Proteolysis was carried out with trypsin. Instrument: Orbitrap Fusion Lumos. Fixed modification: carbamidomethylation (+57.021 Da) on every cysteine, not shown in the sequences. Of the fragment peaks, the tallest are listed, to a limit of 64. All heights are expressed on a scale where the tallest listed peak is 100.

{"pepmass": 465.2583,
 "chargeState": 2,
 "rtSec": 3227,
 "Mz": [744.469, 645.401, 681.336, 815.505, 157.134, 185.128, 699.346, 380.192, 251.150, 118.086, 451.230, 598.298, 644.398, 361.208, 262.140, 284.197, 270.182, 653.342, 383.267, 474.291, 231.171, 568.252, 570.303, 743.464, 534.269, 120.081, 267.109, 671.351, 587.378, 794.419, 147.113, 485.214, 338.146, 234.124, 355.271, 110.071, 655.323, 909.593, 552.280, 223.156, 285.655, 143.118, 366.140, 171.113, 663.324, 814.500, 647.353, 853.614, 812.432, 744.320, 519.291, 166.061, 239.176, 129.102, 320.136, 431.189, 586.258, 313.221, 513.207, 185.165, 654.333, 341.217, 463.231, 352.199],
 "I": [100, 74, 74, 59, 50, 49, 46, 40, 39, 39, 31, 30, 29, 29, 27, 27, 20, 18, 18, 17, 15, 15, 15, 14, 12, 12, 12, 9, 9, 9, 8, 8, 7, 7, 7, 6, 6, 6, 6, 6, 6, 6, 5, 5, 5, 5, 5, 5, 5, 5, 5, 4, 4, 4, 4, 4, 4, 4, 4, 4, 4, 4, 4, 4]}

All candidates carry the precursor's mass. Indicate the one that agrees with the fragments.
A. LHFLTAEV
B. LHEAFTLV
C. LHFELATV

Answer: B
Match counts for b and y ions: 3 for A, 8 for B and 3 for C.

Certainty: confident, 99%
Peak identities: 681.336 is b(6)-18; 699.346 is b(6); 380.192 is b(3); 251.150 is b(2); 118.086 is y(1); 451.230 is b(4); 598.298 is b(5); 231.171 is y(2); 570.303 is a(5); 120.081 is Imm-F; 671.351 is a(6); 794.419 is b(7)-18; 485.214 is int HEAF; 338.146 is int HEA; 110.071 is Imm-H; 223.156 is a(2); 812.432 is b(7); 320.136 is int HEA-18; 352.199 is a(3)
Further peaks fit a co-eluting peptide: LAVGLLVDK/2 at m/z 464.30, with 147.113 is y(1); 185.128 is b(2); 262.140 is y(2); 284.197 is b(3); 341.217 is b(4); 361.208 is y(3); 474.291 is y(4); 587.378 is y(5); 644.398 is y(6); 743.464 is y(7); 814.500 is y(8)